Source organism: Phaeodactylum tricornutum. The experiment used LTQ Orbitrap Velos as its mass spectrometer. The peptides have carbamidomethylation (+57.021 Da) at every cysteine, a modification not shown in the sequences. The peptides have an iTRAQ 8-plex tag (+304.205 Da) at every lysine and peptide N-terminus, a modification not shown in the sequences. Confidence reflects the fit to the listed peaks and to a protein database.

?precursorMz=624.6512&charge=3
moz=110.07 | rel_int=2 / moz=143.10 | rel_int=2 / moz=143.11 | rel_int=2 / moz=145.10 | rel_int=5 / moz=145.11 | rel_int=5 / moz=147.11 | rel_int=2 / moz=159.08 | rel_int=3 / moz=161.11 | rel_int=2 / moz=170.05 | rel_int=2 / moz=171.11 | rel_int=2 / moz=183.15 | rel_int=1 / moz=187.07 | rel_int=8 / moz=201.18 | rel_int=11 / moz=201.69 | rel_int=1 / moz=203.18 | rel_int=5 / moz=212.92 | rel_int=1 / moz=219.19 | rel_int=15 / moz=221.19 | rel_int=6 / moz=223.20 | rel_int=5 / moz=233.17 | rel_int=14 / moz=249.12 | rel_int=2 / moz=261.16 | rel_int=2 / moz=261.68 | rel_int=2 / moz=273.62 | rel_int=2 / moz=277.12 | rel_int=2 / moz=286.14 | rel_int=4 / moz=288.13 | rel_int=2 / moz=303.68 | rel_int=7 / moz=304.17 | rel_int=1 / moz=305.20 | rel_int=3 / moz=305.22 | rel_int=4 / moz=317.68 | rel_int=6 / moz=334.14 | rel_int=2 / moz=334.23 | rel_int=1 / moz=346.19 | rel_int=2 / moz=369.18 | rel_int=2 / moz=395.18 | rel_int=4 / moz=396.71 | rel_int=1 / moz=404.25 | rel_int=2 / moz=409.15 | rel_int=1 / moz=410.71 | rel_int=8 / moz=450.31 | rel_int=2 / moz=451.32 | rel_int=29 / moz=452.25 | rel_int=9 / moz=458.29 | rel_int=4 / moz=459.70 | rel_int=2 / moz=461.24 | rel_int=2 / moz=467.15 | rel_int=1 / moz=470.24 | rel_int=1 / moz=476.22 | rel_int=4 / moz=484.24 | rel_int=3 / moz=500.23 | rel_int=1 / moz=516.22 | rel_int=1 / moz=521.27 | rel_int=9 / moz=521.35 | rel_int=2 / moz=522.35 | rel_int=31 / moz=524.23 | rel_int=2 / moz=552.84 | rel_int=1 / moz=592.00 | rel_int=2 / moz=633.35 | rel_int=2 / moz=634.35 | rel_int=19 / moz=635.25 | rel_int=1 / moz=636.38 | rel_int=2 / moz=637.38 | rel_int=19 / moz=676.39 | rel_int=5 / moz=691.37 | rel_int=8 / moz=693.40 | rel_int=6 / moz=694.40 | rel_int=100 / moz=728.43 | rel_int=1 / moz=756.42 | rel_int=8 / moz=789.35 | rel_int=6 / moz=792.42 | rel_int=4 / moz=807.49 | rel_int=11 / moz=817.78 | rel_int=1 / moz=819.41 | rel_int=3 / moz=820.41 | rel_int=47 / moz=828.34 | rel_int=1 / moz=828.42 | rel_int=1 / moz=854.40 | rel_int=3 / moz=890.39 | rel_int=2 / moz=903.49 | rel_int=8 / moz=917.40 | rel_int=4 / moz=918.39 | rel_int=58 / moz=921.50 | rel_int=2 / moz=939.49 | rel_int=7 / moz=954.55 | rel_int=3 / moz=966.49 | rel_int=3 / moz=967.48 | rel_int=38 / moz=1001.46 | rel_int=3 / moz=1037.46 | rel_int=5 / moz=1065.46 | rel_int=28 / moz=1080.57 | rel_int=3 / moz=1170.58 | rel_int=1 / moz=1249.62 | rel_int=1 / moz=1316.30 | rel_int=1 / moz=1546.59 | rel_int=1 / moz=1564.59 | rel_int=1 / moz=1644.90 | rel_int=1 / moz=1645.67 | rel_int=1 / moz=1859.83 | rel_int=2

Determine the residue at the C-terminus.
Residue: lysine (K).

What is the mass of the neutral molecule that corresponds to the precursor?
The expression (m/z − 1.00728) × 3 evaluates to 1870.932 Da.

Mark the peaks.
451.32 → y1
522.35 → y2
261.68 → y2^2+
637.38 → y3
694.40 → y4
807.49 → y5
404.25 → y5^2+
954.55 → y6
452.25 → b1
789.35 → b4
918.39 → b5
1065.46 → b6
676.39 → y4-H2O
521.27 → b2-H3PO4
634.35 → b3-H3PO4
691.37 → b4-H3PO4
820.41 → b5-H3PO4
854.40 → b5-CH4SO
967.48 → b6-H3PO4
1001.46 → b6-CH4SO
1080.57 → b7-H3PO4
890.39 → a5
1037.46 → a6
159.08 → int(GE-CO)
171.11 → int(LG)
187.07 → int(GE)
233.17 → int(FI-CO)
249.12 → int(EF-CO)
261.16 → int(FI)
277.12 → int(EF)
286.14 → int(IGD)
334.14 → int(GEF)
467.15 → int(S[Phospho]LGE)
305.22 → tag ion

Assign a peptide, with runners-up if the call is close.
M[Oxidation]S[Phospho]LGEFIGDAK 0.99

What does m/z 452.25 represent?
The ion observed at m/z 452.25 is b1. It represents the first residue (M), charge 1+.

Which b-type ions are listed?
b1, b4, b5 and b6.

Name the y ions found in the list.
y1, y2, y3, y4, y5 and y6.